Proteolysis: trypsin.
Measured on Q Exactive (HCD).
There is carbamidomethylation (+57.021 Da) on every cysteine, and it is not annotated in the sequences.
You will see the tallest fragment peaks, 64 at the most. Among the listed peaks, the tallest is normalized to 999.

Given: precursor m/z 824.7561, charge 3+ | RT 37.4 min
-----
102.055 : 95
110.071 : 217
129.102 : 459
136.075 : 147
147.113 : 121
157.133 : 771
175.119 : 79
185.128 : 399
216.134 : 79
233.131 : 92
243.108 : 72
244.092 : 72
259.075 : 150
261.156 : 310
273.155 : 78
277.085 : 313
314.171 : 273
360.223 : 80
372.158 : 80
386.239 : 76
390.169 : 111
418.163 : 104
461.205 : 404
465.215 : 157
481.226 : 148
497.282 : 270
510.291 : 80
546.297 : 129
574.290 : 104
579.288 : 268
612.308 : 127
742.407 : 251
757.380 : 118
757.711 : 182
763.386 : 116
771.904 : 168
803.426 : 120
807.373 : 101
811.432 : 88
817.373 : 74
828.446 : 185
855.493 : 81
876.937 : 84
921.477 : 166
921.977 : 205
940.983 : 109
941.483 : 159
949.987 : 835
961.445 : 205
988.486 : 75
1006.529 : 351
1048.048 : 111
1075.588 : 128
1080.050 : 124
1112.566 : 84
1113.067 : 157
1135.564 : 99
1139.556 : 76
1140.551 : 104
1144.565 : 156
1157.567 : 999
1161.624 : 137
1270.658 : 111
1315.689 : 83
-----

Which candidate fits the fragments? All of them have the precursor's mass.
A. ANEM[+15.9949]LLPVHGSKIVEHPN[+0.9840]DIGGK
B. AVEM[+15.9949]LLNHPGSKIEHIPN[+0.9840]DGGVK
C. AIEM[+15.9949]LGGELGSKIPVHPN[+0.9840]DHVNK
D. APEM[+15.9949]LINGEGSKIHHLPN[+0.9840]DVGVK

C, AIEM[+15.9949]LGGELGSKIPVHPN[+0.9840]DHVNK. Matching b and y ions: 2 for A, 2 for B, 24 for C and 1 for D.

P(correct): 0.95
Peak labels:
E immonium	102.055
H immonium	110.071
y1-H2O	129.102
y1	147.113
a2	157.133
b2	185.128
SK internal	216.134
GGE internal	244.092
EM[+15.9949]-H2O internal	259.075
y2	261.156
GSK internal	273.155
EM[+15.9949] internal	277.085
b3	314.171
y3	360.223
IEM[+15.9949]-H2O internal	372.158
LGSK internal	386.239
IEM[+15.9949] internal	390.169
b4	461.205
y8^2	481.226
y4	497.282
b5-CH4SO	510.291
a5	546.297
b5	574.290
y10^2	579.288
y5	612.308
y14-NH3^2	763.386
y14^2	771.904
p-CH4SO^3	803.426
b8	817.373
y15^2	828.446
y17^2	921.477
b18-H2O^2	921.977
y18-H2O^2	940.983
y18-NH3^2	941.483
y18^2	949.987
y8	961.445
b19^2	988.486
y19^2	1006.529
y20-CH4SO^2	1048.048
y20^2	1080.050
y21-CH4SO^2	1112.566
y21-CH4SO^2+i	1113.067
y21-H2O^2	1135.564
y10-H2O	1139.556
y10-NH3	1140.551
y21^2	1144.565
y10	1157.567
y11	1270.658
b13	1315.689